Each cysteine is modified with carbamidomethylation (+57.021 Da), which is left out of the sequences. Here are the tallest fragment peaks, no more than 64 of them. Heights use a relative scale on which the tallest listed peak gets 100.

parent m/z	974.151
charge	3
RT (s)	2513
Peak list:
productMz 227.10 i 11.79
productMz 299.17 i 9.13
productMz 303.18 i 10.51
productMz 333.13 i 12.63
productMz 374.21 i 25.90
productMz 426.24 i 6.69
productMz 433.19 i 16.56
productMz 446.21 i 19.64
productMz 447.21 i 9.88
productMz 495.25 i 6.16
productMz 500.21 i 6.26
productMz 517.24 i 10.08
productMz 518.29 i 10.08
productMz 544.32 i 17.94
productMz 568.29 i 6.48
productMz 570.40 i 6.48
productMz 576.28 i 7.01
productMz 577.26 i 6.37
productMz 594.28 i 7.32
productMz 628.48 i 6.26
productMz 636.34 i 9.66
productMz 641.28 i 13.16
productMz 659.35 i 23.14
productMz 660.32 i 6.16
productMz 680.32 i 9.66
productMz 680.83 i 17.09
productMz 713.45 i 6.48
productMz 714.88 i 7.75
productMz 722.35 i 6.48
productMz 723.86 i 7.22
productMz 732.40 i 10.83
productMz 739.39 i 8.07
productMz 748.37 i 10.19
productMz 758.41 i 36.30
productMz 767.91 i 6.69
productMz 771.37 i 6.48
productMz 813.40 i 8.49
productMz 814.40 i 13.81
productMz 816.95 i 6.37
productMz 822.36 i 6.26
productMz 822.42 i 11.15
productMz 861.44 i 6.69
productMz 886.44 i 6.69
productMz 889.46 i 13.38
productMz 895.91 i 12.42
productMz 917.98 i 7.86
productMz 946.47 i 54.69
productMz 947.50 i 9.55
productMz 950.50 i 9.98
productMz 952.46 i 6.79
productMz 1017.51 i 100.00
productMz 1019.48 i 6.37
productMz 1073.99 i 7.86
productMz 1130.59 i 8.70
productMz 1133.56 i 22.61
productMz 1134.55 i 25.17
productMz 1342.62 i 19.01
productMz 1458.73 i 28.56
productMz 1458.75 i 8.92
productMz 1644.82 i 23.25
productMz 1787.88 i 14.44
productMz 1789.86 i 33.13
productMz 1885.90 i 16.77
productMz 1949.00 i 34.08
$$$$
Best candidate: LPGPQPAAESANPEVQGM[Oxidation]IAGMVDGLAQR, probable, 90%
PTMs: oxidation on M18 | Elemental formula: C123H202N36O42S2 | Monoisotopic mass: 2919.4219 Da | Explained intensity: 51% | Bond coverage: 13 of 28 | Observed mass: 2919.431 Da
Peak assignments:
y2	303.18
y3	374.21
y5	544.32
y6	659.35
y7	758.41
y8	889.46
y9	946.47
y10	1017.51
y11	1130.59
y17	1787.88
b8	732.40
b9	861.44
b12	1133.56
b15	1458.73
b14-NH3	1342.62
b19-H2O	1885.90
internal PE	227.10
internal QGM[Oxidation]I	446.21
internal PQPAAE	594.28
b12 13C	1134.55

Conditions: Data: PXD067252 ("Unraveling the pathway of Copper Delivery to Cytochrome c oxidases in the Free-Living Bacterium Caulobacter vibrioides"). Origin (species): Caulobacter vibrioides NA1000. Recorded for this sample: strain: NA1000; material: whole cells. Proteins were proteolysed with trypsin. The mass spectrometer used for acquisition was timsTOF Pro.